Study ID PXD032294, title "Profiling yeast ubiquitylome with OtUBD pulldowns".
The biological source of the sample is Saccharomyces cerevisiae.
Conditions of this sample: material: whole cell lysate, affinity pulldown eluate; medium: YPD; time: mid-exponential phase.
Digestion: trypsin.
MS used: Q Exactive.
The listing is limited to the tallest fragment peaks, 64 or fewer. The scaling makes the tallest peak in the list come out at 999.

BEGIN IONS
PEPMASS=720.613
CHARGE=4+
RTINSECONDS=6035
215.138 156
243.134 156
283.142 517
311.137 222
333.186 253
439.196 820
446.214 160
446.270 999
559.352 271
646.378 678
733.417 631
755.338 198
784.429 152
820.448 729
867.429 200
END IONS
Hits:
* FYQIPGTHRPSSAISSSNESSSLLSAR	90%
Chemical formula: C123H195N37O43; Theoretical neutral mass: 2878.4209 Da; Matched intensity: 72%; Cleavages seen: 7 of 26; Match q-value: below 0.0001; Organism: Saccharomyces cerevisiae
Labelled peaks:
m/z 283.142: a2
m/z 311.137: b2
m/z 333.186: y3
m/z 439.196: b3
m/z 446.270: y4
m/z 559.352: y5
m/z 733.417: y7
m/z 820.448: y8